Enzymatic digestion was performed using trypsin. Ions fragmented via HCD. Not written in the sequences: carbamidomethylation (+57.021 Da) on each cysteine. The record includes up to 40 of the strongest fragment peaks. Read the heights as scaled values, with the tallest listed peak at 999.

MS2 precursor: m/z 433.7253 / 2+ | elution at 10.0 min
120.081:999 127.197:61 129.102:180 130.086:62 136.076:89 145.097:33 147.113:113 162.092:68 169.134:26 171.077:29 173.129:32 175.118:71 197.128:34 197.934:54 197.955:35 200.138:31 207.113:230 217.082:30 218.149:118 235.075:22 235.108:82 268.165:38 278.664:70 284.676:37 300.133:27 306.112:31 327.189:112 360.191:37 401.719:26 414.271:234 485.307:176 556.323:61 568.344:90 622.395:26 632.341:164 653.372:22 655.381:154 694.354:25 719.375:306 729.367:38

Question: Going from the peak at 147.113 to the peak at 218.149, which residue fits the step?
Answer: Peak-to-peak difference 71.036; matches alanine (A), residue mass 71.037.

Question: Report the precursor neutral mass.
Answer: 865.436 Da. Working: subtract the proton mass 1.00728 from the m/z, then multiply by 2.

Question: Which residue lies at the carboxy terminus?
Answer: It is lysine (K).

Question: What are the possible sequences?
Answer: FSM(ox)APVAK
Chance of being right: 0.99

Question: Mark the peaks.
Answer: 120.081 is F immonium, 129.102 is y1-H2O, 130.086 is y1-NH3, 147.113 is y1, 169.134 is PV-CO internal, 197.128 is PV internal, 200.138 is y2-H2O, 207.113 is a2, 218.149 is y2, 235.075 is SM(ox) internal, 235.108 is b2, 268.165 is APV internal, 306.112 is SM(ox)A internal, 360.191 is y7²⁺, 414.271 is y4, 485.307 is y5, 568.344 is y6-CH4SO, 632.341 is y6, 655.381 is y7-CH4SO, 719.375 is y7

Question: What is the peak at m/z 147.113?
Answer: m/z 147.113 represents y1, namely the last residue (K), charge 1+.